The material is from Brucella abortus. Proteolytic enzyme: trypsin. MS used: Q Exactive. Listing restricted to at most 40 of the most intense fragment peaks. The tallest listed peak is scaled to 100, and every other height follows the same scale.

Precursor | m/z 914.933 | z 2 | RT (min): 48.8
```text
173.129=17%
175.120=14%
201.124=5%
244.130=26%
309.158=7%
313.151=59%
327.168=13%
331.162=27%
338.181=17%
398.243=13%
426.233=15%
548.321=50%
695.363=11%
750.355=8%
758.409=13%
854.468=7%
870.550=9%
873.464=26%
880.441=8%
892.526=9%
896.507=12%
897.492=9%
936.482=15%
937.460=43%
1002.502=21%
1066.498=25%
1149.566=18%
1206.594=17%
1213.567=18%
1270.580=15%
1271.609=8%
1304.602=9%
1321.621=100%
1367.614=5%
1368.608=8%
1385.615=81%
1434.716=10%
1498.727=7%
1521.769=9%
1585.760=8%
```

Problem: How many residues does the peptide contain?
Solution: The peptide is 17 residues long.

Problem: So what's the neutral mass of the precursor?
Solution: Take the m/z, subtract 1.00728, multiply what remains by 2, and you get 1827.851 Da.

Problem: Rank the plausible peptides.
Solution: SGVSIN[+0.9840]GFEGGQM[+15.9949]PIYR
Match confidence: high
Not ruled out: n/a

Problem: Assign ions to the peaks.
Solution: 175.120 -> y1, 338.181 -> y2, 548.321 -> y4, 695.363 -> y5, 880.441 -> y7, 937.460 -> y8, 1066.498 -> y9, 1213.567 -> y10, 1270.580 -> y11, 1385.615 -> y12, 1498.727 -> y13, 1585.760 -> y14, 244.130 -> b3, 331.162 -> b4, 873.464 -> y8-CH4SO, 1002.502 -> y9-CH4SO, 1149.566 -> y10-CH4SO, 1206.594 -> y11-CH4SO, 1321.621 -> y12-CH4SO, 1367.614 -> y12-H2O, 1368.608 -> y12-NH3, 313.151 -> b4-H2O, 426.233 -> b5-H2O, 173.129 -> internal-SI-CO, 201.124 -> internal-SI

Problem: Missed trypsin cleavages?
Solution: Missed cleavages: none.